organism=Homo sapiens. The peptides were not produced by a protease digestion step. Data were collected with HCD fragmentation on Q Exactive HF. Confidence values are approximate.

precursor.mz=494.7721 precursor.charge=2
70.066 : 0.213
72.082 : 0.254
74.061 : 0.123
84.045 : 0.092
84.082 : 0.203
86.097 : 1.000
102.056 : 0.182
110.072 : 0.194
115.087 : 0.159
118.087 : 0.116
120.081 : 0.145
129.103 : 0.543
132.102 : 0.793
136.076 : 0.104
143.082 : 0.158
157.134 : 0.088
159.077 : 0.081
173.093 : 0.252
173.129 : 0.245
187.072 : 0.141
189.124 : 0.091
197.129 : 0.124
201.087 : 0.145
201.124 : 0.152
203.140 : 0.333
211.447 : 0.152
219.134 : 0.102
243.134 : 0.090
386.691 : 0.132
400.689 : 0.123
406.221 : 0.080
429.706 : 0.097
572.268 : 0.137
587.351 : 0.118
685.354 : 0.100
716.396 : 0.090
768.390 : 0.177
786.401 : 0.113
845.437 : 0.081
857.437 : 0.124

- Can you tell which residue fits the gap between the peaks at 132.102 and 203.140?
  Spacing 71.038 -> alanine (A), residue mass 71.037.

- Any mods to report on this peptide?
  No modifications to list.

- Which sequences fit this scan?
  1. KEGQELTAL: near certain, 98%

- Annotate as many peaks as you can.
  Imm-L/I at 86.10, y1+ at 132.10, y2+ at 203.14, Imm-K-NH3 at 84.08, Imm-E at 102.06, b7-H2O+ at 768.39, b5+ at 572.27, b8+ at 857.44, Imm-T at 74.06, b7+ at 786.40, b6+ at 685.35, Imm-E-H2O at 84.05

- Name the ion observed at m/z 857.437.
  m/z 857.437: b8+, the first 8 residues (KEGQELTA), charge 1+.